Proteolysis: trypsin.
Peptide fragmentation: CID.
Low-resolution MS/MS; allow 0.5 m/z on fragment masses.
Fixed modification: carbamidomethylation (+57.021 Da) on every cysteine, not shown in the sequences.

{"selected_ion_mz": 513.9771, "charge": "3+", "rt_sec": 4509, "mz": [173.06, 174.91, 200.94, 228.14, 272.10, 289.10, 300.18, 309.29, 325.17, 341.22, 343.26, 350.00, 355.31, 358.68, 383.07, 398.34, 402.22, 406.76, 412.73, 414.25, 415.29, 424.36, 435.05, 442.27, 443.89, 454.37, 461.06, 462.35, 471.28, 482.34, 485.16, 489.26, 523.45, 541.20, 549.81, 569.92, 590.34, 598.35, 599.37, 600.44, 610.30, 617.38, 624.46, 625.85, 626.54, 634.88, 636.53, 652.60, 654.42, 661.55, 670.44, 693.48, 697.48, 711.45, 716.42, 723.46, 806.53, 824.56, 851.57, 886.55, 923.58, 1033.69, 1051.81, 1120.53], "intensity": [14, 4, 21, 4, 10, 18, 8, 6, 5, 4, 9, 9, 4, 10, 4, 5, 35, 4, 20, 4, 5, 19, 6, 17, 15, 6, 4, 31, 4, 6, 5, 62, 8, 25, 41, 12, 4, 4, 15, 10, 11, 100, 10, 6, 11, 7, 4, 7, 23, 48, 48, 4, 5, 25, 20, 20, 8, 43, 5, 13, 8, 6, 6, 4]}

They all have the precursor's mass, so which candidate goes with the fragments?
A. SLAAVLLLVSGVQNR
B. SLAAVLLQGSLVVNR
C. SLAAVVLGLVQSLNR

Option C: SLAAVVLGLVQSLNR. Matching the b and y ions to the spectrum gives 10 for A, 11 for B and 25 for C.

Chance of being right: 99%
Marked peaks: 289.10 = y2, 402.22 = y3, 489.26 = y4, 617.38 = y5, 309.29 = y5++, 716.42 = y6, 358.68 = y6++, 415.29 = y7++, 886.55 = y8, 443.89 = y8++, 549.81 = y10++, 634.88 = y12++, 670.44 = y13++, 343.26 = b4, 442.27 = b5, 654.42 = b7, 711.45 = b8, 824.56 = b9, 412.73 = b9++, 923.58 = b10, 462.35 = b10++, 569.92 = b12++, 626.54 = b13++, 471.28 = y4-H2O, 590.34 = y11-H2O++, 661.55 = y13-H2O++, 325.17 = b4-H2O, 693.48 = b8-H2O, 806.53 = b9-H2O, 1033.69 = b11-H2O, 173.06 = a2, 414.25 = a5, 272.10 = b3 or y2-NH3, 599.37 = y11++ or y5-H2O